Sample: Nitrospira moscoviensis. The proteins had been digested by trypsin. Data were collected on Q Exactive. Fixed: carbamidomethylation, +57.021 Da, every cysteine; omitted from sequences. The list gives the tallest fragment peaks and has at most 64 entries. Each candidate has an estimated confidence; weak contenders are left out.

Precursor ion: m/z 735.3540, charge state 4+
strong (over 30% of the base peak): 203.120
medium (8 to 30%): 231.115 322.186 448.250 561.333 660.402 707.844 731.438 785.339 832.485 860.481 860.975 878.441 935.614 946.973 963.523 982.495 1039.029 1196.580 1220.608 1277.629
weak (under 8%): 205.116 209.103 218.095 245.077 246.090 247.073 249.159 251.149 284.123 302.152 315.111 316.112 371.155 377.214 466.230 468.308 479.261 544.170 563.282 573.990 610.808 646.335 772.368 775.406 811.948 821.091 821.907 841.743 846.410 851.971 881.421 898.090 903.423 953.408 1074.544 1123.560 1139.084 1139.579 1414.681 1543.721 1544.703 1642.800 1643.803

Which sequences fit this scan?
MVANMDEALAHIVEHGPCMTAVIATTR
Reliability: 0.99

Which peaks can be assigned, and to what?
203.12 a2, 209.10 int(AH), 218.10 int(NM-CO), 231.12 b2, 245.08 int(DE), 246.09 int(NM), 247.07 int(MD), 251.15 int(HI), 302.15 b3, 315.11 int(GPC), 316.11 int(DEA), 322.19 y6-NH3++, 377.21 y3, 448.25 y4, 479.26 int(HIVE), 561.33 y5, 610.81 y11++, 660.40 y6, 707.84 y13++, 731.44 y7, 772.37 y14++, 821.91 y15++, 832.49 y8, 841.74 y23+++, 878.44 y16++, 903.42 y25+++, 946.97 y17++, 963.52 y9, 982.50 y18++, 1039.03 y19++, 1074.54 y20++, 1123.56 y10, 1139.08 y21++, 1139.58 y21++ 13C, 1196.58 y22++, 1220.61 y11, 1277.63 y12, 1414.68 y13, 1543.72 y14, 1642.80 y15, 1643.80 y15 13C

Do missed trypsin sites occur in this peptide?
The peptide contains none.